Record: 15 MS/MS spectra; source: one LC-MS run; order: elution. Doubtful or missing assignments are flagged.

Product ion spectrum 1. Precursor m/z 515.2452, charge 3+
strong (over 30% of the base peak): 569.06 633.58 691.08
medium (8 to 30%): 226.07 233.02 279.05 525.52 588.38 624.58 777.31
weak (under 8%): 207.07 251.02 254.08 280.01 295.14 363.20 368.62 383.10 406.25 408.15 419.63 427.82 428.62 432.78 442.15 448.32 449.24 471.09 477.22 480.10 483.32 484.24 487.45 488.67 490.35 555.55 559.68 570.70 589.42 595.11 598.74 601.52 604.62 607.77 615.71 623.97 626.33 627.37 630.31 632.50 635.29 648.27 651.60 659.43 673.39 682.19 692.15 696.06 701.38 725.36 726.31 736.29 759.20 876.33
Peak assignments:
- 626.33: y4
- 725.36: y5
- 419.63: y6++
- 448.32: y7++
- 525.52: y9++
- 569.06: y10++
- 633.58: y11++
- 691.08: y12++
- 279.05: b2
- 408.15: b3
- 624.58: y11-H2O++
- 251.02: a2
- 627.37: y4 isotope
- 726.31: y5 isotope
Call: YDESGPGIVYRKC[Carbamidomethyl] (prob. 99%)
PTMs: carbamidomethylation on C13
Share of listed intensity explained: 62%
Backbone bonds with an ion: 8 of 12
Peptide ends: one end was not made by the enzyme

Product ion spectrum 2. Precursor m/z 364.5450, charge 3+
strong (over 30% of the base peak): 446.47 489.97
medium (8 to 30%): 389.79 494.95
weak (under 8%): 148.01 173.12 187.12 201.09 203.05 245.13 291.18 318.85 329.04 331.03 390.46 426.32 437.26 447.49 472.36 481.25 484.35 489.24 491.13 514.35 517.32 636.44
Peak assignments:
- 389.79: y7++
- 446.47: y8++
- 489.97: y9++
- 201.09: b2
- 472.36: y4-NH3
- 173.12: a2
Call: ISLAAFGRKE (prob. 99%)
PTMs: none
Share of listed intensity explained: 81%
Backbone bonds with an ion: 3 of 9
Peptide ends: one end was not made by the enzyme

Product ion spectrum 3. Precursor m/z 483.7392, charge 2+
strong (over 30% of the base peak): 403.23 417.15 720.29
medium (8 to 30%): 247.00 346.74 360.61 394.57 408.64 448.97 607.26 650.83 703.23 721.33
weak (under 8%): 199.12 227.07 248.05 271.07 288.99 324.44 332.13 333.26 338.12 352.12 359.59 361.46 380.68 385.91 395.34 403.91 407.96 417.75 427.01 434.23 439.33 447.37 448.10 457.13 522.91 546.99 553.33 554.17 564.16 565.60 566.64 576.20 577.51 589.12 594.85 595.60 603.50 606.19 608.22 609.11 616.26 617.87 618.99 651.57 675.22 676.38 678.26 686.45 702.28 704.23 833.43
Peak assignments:
- 247.00: y2
- 678.26: y6
- 288.99: b2
- 403.23: b3
- 607.26: b5
- 720.29: b6
- 833.43: b7
- 417.15: b7++
- 271.07: b2-H2O
- 702.28: b6-H2O
- 703.23: b6-NH3
- 360.61: b6++ or y3
- 608.22: b5 isotope
- 704.23: b6-NH3 isotope
- 721.33: b6 isotope
Call: C[Carbamidomethyl]KNGFILD (prob. 99%)
PTMs: carbamidomethylation on C1
Share of listed intensity explained: 58%
Backbone bonds with an ion: 5 of 7
Peptide ends: one end was not made by the enzyme

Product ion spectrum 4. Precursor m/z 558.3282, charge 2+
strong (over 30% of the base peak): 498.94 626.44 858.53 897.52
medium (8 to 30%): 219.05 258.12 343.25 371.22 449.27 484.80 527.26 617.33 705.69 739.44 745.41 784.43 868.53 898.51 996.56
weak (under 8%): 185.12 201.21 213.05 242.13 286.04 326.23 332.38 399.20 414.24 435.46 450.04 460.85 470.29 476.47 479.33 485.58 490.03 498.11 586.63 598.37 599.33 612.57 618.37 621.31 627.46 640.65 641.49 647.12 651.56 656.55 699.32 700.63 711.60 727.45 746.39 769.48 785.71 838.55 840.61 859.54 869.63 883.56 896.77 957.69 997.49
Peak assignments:
- 219.05: y2
- 617.33: y6
- 745.41: y7
- 858.53: y8
- 479.33: y9++
- 258.12: b3
- 371.22: b4
- 784.43: b8
- 897.52: b9
- 449.27: b9++
- 996.56: b10
- 599.33: y6-H2O
- 727.45: y7-H2O
- 840.61: y8-H2O
- 470.29: y9-H2O++
- 343.25: a4
- 498.94: b10++ or y10-H2O++
- 618.37: y6 isotope
- 746.39: y7 isotope
- 859.54: y8 isotope
- 898.51: b9 isotope
Call: TGVIKPGMIVT (prob. 99%)
PTMs: none
Share of listed intensity explained: 67%
Backbone bonds with an ion: 7 of 10
Peptide ends: one end was not made by the enzyme

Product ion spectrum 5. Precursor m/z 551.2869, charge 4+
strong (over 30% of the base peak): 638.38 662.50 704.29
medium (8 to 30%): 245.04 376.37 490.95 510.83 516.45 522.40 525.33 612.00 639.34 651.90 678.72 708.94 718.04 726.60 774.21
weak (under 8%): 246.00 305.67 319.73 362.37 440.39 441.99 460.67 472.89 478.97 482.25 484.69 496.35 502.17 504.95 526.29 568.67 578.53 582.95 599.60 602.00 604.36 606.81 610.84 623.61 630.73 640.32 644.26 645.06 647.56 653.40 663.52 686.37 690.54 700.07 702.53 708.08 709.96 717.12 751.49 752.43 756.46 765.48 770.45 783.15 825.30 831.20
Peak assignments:
- 510.83: y10++
- 662.50: y13++
- 726.60: y14++
- 522.40: y15+++
- 525.33: b5
- 638.38: b6
- 751.49: b7
- 376.37: b7++
- 490.95: b9++
- 526.29: b5 isotope
- 639.34: b6 isotope
- 752.43: b7 isotope
Call: ARSPIILQTSN[Deamidated]GGAHFFAGKE (prob. 95%)
PTMs: deamidation on N11
Share of listed intensity explained: 30%
Backbone bonds with an ion: 6 of 20

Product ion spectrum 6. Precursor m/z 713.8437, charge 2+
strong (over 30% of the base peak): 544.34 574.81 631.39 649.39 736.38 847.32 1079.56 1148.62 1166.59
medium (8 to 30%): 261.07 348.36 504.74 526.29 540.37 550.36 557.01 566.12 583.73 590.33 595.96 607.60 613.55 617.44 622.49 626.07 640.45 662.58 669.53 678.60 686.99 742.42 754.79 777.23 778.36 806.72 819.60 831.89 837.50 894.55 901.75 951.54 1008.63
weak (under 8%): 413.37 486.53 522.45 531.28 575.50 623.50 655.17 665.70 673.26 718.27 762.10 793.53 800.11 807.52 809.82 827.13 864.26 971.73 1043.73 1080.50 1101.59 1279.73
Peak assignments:
- 261.07: y2
- 348.36: y3
- 590.33: y7
- 778.36: y9
- 1101.59: y12
- 413.37: b4
- 550.36: b5
- 649.39: b6
- 736.38: b7
- 837.50: b8
- 894.55: b9
- 951.54: b10
- 1008.63: b11
- 1079.56: b12
- 540.37: b12++
- 1166.59: b13
- 1279.73: b14
- 640.45: b14++
- 673.26: y8-H2O
- 631.39: b6-H2O
- 718.27: b7-H2O
- 1148.62: b13-H2O
- 522.45: a5
- 1080.50: b12 isotope
Call: [Delta:H(2)C(2)]-DALSHVSTGGGASLE (prob. 80%); or something unlisted (prob. 20%)

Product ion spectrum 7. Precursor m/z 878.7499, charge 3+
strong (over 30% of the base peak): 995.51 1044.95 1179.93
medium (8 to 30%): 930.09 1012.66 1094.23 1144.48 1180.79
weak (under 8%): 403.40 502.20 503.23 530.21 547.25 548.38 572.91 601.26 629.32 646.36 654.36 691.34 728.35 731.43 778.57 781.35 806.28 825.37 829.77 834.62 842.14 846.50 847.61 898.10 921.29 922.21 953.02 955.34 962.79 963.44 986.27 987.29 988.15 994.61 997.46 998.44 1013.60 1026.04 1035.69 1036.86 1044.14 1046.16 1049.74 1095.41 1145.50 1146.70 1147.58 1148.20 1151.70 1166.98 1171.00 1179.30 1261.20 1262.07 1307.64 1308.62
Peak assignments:
- 691.34: y5
- 1144.48: y10
- 778.57: y13++
- 1044.95: y19++
- 1094.23: y20++
- 1261.20: y23++
- 547.25: b5
- 921.29: b9
- 530.21: b5-NH3
- 1179.93: b22++ or y22++
- 1145.50: y10 isotope
Call: LYGNVVMSGGTTM[Oxidation]YPGIADRMQKE (prob. 75%); or LYGNVVM[Oxidation]SGGTTMYPGIADRMQKE (prob. 25%)
Positional isomers that this scan does not fully resolve.

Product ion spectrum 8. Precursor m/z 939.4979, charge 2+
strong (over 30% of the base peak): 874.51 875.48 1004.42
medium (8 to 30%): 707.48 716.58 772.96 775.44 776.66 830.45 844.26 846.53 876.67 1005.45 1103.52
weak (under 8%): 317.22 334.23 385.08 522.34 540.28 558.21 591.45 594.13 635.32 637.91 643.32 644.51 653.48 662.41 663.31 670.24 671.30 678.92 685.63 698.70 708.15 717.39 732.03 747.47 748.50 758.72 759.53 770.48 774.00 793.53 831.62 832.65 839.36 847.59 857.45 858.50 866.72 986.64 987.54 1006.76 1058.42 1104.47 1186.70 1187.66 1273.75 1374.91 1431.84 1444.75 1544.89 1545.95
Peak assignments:
- 334.23: y2
- 1004.42: y10
- 1103.52: y11
- 591.45: b5
- 662.41: b6
- 775.44: b7
- 874.51: b8
- 1186.70: b12
- 1273.75: b13
- 1431.84: b15
- 716.58: b15++
- 1544.89: b16
- 772.96: b16++
- 857.45: b8-NH3
- 707.48: b15-H2O++
- 747.47: a7
- 846.53: a8
- 858.50: b8-NH3 isotope
- 875.48: b8 isotope
- 1005.45: y10 isotope
- 1104.47: y11 isotope
- 1187.66: b12 isotope
- 1545.95: b16 isotope
Call: [Delta:H(2)C(2)]-TGIHRAIVPSGASTGIWE (prob. 85%); or something unlisted (prob. 15%)
PTMs: an acetaldehyde adduct on the N-terminus
Share of listed intensity explained: 66%
Backbone bonds with an ion: 8 of 17

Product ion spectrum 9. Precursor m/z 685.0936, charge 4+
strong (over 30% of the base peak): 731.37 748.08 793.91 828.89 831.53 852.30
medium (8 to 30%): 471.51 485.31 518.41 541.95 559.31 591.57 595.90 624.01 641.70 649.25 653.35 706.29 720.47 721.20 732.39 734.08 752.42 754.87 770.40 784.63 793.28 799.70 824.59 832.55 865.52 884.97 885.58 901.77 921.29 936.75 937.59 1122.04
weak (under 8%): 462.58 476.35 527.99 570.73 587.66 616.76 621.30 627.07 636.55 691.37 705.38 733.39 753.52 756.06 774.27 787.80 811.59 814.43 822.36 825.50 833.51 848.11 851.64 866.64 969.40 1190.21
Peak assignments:
- 653.35: y5
- 752.42: y6
- 865.52: y7
- 518.41: y9++
- 828.89: y15++
- 884.97: y16++
- 559.31: b5
- 731.37: b7
- 969.40: b9
- 485.31: b9++
- 541.95: b10++
- 852.30: b16++
- 748.08: b21+++
- 831.53: b23+++
- 814.43: b8-H2O
- 732.39: b7 isotope
- 753.52: y6 isotope
- 866.64: y7 isotope
Call: VRSTN[Deamidated]GDTHLGGEDFDVALVRHIVE (prob. 95%)
PTMs: deamidation on N5
Share of listed intensity explained: 40%
Backbone bonds with an ion: 10 of 24

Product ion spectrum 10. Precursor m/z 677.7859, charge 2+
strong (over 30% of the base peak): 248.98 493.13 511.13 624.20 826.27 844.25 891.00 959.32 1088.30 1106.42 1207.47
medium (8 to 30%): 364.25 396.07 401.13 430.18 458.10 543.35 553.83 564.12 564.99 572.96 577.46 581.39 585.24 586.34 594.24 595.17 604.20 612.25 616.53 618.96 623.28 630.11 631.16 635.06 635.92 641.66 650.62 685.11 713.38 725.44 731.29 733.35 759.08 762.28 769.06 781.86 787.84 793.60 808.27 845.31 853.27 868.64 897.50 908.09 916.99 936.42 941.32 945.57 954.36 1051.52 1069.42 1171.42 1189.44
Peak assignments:
- 248.98: y2
- 396.07: y3
- 511.13: y4
- 624.20: y5
- 725.44: y6
- 954.36: y9
- 1069.42: y10
- 401.13: b4
- 458.10: b5
- 630.11: b7
- 731.29: b8
- 844.25: b9
- 959.32: b10
- 1106.42: b11
- 1207.47: b12
- 493.13: y4-H2O
- 612.25: b7-H2O
- 826.27: b9-H2O
- 941.32: b10-H2O
- 1189.44: b12-H2O
- 430.18: a5
- 845.31: b9 isotope
Call: VDADGN[Deamidated]GTIDFTE (prob. 99%)
PTMs: deamidation on N6
Share of listed intensity explained: 54%
Backbone bonds with an ion: 9 of 12

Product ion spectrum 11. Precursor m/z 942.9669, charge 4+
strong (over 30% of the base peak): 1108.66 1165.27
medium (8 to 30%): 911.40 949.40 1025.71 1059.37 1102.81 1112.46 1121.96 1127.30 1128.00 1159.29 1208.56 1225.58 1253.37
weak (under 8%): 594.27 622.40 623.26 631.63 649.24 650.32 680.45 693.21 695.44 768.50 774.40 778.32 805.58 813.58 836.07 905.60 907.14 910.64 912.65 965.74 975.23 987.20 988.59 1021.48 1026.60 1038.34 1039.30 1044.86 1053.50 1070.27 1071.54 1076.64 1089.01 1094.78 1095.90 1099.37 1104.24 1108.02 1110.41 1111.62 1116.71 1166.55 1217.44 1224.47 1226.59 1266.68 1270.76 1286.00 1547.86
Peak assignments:
- 594.27: y5
- 695.44: y6
- 1038.34: y9
- 1104.24: y20++
- 1076.64: b19++
- 911.40: b25+++
- 1059.37: b29+++
- 1108.66: b30+++
- 1021.48: y9-NH3
- 1025.71: b28+++ or b9-H2O
- 1112.46: b20++ or b10-H2O
- 1127.30: y31+++ or b31+++
- 1165.27: b32+++ or y32+++
Call: KFNPSEKVISNASC[Carbamidomethyl]TTNC[Carbamidomethyl]LAPLAKVIN[Deamidated]DTFGIEE (prob. 40%); or KFNPSEKVISNASC[Carbamidomethyl]TTN[Deamidated]C[Carbamidomethyl]LAPLAKVINDTFGIEE (prob. 20%); or KFNPSEKVISN[Deamidated]ASC[Carbamidomethyl]TTNC[Carbamidomethyl]LAPLAKVINDTFGIEE (prob. 10%); or KFN[Deamidated]PSEKVISNASC[Carbamidomethyl]TTNC[Carbamidomethyl]LAPLAKVINDTFGIEE (prob. 10%); or something unlisted (prob. 20%)
Positional isomers that this scan does not fully resolve.

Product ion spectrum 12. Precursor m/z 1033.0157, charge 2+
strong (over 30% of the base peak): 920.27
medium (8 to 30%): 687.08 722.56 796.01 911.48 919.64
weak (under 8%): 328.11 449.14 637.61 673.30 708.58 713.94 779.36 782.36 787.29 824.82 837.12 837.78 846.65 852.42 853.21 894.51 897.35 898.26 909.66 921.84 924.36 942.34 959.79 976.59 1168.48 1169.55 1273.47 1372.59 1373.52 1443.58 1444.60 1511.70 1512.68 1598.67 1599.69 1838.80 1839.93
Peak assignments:
- 897.35: y8
- 920.27: y17++
- 1168.48: b11
- 722.56: b7-NH3
- 898.26: y8 isotope
- 1169.55: b11 isotope
Call: IIPN[Deamidated]DQGARTTPSFVAFTE (prob. 65%); or IIPNDQ[Deamidated]GARTTPSFVAFTE (prob. 20%); or something unlisted (prob. 15%)
Positional isomers that this scan does not fully resolve.

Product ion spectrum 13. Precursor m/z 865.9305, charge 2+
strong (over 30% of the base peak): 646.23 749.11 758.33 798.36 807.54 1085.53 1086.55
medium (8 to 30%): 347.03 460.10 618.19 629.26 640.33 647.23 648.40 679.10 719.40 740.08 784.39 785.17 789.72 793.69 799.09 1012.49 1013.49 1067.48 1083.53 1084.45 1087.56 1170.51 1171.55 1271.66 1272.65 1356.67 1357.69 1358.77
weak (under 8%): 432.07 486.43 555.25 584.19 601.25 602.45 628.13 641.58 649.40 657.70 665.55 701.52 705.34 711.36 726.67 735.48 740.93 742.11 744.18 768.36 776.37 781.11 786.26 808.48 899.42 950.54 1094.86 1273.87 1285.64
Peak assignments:
- 648.40: y7
- 719.40: y8
- 1085.53: y11
- 1271.66: y12
- 347.03: b3
- 460.10: b4
- 646.23: b5
- 899.42: b7
- 1012.49: b8
- 1083.53: b9
- 1170.51: b10
- 1285.64: b11
- 1356.67: b12
- 758.33: b14++
- 807.54: b15++
- 1067.48: y11-H2O
- 629.26: b5-NH3
- 618.19: a5
- 647.23: b5 isotope
- 649.40: y7 isotope
- 1013.49: b8 isotope
- 1086.55: y11 isotope
- 1171.55: b10 isotope
- 1272.65: y12 isotope
- 1357.69: b12 isotope
Call: C[Carbamidomethyl]ADLWPRIASN[Deamidated]AGTVV (prob. 95%)
PTMs: carbamidomethylation on C1 and deamidation on N11
Share of listed intensity explained: 56%
Backbone bonds with an ion: 11 of 15

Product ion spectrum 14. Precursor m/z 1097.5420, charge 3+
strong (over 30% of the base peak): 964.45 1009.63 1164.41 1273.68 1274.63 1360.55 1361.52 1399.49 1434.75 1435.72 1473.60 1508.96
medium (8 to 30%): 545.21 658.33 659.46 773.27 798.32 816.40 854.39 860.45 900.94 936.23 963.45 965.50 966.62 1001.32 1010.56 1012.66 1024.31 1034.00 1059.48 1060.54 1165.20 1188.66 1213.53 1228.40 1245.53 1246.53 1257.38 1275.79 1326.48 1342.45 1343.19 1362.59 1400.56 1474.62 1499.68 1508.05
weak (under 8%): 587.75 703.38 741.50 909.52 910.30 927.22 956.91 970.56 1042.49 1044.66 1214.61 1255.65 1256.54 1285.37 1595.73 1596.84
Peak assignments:
- 1188.66: y12
- 1245.53: y13
- 1360.55: y14
- 1473.60: y15
- 1009.63: y20++
- 1164.41: y23++
- 1213.53: y24++
- 964.45: b9
- 587.75: b11++
- 1273.68: b12
- 909.52: b17++
- 1228.40: b24++
- 1285.37: b26++
- 1399.49: b28++
- 1434.75: b29++
- 1255.65: b12-H2O
- 900.94: b17-NH3++ or b17-H2O++
- 1342.45: y14-H2O or b27++
- 965.50: b9 isotope
- 1246.53: y13 isotope
- 1274.63: b12 isotope
- 1361.52: y14 isotope
- 1474.62: y15 isotope
Call: NFGTKGPYVLPVPSFNVLN[Deamidated]GGSHAGGDLAFQE (prob. 98%)
PTMs: deamidation on N19
Share of listed intensity explained: 52%
Backbone bonds with an ion: 12 of 31

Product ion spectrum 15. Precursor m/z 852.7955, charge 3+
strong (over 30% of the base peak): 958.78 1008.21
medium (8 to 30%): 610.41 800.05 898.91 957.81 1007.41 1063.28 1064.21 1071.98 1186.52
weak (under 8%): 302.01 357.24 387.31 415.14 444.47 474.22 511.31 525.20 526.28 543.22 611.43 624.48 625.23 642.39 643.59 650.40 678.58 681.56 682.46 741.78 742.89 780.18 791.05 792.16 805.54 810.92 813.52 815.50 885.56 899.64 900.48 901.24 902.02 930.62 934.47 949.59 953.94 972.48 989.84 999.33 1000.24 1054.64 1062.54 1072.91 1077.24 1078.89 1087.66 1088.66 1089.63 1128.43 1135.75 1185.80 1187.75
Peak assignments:
- 1135.75: y11
- 815.50: y15++
- 900.48: y17++
- 957.81: y18++
- 1007.41: y19++
- 1071.98: y20++
- 1185.80: y22++
- 302.01: b3
- 415.14: b4
- 543.22: b5
- 525.20: b5-H2O
Call: VSDLQVN[Deamidated]GLFYAIGHIPATKLVAE (prob. 95%)
PTMs: deamidation on N7
Share of listed intensity explained: 18%
Backbone bonds with an ion: 8 of 23

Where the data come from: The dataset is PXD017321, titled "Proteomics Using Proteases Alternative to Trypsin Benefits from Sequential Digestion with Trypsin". The sample was taken from Schizosaccharomyces pombe OY26. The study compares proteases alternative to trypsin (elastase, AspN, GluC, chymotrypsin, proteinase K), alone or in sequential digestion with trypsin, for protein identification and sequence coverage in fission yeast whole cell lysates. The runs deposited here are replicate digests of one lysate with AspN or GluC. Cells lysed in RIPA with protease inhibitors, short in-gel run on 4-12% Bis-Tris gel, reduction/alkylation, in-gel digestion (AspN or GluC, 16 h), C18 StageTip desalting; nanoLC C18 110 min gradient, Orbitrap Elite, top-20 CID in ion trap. Conditions of this sample: strain: oy26; material: whole cell lysate; extract: in-gel digest with GluC. Protein cleavage by Glu-C. How were the spectra acquired? On LTQ Orbitrap Elite, using CID. MS2 resolution: low (0.5 m/z tolerance).